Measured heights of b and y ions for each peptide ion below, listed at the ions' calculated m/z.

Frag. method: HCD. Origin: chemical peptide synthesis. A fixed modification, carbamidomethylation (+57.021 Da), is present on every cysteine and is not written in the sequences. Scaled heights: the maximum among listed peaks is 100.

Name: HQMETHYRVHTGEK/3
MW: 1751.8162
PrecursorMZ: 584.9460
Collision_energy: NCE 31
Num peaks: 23
147.113 22 y1
266.125 32 b2
276.155 3 y2
333.177 11 y3
382.661 12 b6²⁺
397.165 4 b3
434.225 18 y4
526.208 7 b4
542.243 17 b8²⁺
571.283 9 y5
591.777 5 b9²⁺
614.315 17 y10²⁺
660.307 19 b10²⁺
670.352 3 y6
678.836 7 y11²⁺
710.831 6 b11²⁺
739.341 8 b12²⁺
744.357 100 y12²⁺
764.314 4 b6
803.863 34 b13²⁺
808.386 74 y13²⁺
826.453 4 y7
1182.547 5 b9

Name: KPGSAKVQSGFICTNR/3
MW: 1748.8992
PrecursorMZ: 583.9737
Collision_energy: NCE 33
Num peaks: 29
175.119 25 y1
226.155 10 b2
275.624 2 y4²⁺
283.176 2 b3
289.162 5 y2
332.166 4 y5²⁺
334.708 3 b7²⁺
370.208 2 b4
390.210 16 y3
405.700 3 y6²⁺
441.246 29 b5
442.253 7 b9²⁺
470.764 3 b10²⁺
544.298 5 b11²⁺
550.240 49 y4
569.341 6 b6
600.840 3 b12²⁺
655.338 7 y11²⁺
663.324 37 y5
690.856 3 y12²⁺
734.372 6 y13²⁺
762.883 16 y14²⁺
810.393 15 y6
811.409 100 y15²⁺
867.414 29 y7
954.446 46 y8
1082.505 27 y9
1181.573 15 y10
1309.668 4 y11

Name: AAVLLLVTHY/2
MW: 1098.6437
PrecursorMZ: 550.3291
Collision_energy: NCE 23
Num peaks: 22
143.081 16 b2
182.081 13 y1
242.150 70 b3
319.140 14 y2
355.234 52 b4
373.216 2 y6²⁺
420.188 25 y3
429.758 6 y7²⁺
459.792 2 b9²⁺
468.318 52 b5
479.292 24 y8²⁺
514.811 1 y9²⁺
519.256 59 y4
581.402 27 b6
632.340 100 y5
680.471 7 b7
745.424 100 y6
781.518 3 b8
858.508 69 y7
918.577 8 b9
957.577 19 y8
1028.614 2 y9

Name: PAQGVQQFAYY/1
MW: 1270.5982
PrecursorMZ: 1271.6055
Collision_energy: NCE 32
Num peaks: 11
169.097 11 b2
297.156 98 b3
345.145 11 y2
354.177 84 b4
453.246 100 b5
581.304 81 b6
709.363 68 b7
819.367 3 y6
856.431 43 b8
927.468 45 b9
1090.532 13 b10

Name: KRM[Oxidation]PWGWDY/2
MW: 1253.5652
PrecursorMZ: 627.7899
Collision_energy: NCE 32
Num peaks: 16
182.081 53 y1
285.203 18 b2
297.108 55 y2
358.189 7 b5²⁺
386.700 7 b6²⁺
432.239 15 b3
479.739 38 b7²⁺
483.187 8 y3
529.292 2 b4
537.253 100 b8²⁺
715.371 26 b5
772.392 26 b6
823.341 8 y6
958.472 14 b7
1073.499 9 b8
1126.477 6 y8

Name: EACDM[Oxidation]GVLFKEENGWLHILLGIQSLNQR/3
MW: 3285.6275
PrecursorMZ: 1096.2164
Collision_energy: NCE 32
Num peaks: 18
175.119 21 y1
417.220 8 y3
476.145 7 b4
617.337 17 y5
680.201 6 b6
696.410 20 y12²⁺
745.395 26 y6
779.270 7 b7
858.479 20 y7
915.501 100 y8
1016.948 15 b17²⁺
1028.585 70 y9
1060.566 9 y18²⁺
1124.614 6 y19²⁺
1141.669 100 y10
1198.148 10 y20²⁺
1254.753 60 y11
1391.812 36 y12

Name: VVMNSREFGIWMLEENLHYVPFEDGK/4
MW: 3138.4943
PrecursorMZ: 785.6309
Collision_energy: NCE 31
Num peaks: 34
147.113 14 y1
199.144 55 b2
204.134 37 y2
319.161 22 y3
330.185 3 b3
448.204 9 y4
510.750 5 b9²⁺
546.261 16 y9²⁺
567.292 6 b10²⁺
595.272 7 y5
602.803 4 y10²⁺
659.825 8 y11²⁺
660.332 20 b11²⁺
692.325 100 y6
724.346 18 y12²⁺
788.868 25 y13²⁺
791.393 24 y7
816.403 6 b7
845.410 51 y14²⁺
846.915 6 b14²⁺
899.432 8 y22³⁺
910.930 41 y15²⁺
911.437 39 b15²⁺
937.446 17 y23³⁺
954.457 23 y8
963.472 5 b8
981.126 66 y24³⁺
1003.969 22 y16²⁺
1014.149 8 y25³⁺
1020.493 38 b9
1091.516 19 y9
1133.577 55 b10
1318.643 5 y11
1319.656 11 b11

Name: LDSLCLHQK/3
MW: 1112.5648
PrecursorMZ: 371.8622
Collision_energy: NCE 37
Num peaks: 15
138.089 5 y2²⁺
147.113 21 y1
206.619 2 y3²⁺
229.118 17 b2
263.161 1 y4²⁺
275.171 52 y2
316.150 9 b3
343.176 9 y5²⁺
399.718 5 y6²⁺
412.230 100 y3
443.234 1 y7²⁺
525.314 28 y4
685.345 58 y5
798.429 8 y6
885.461 1 y7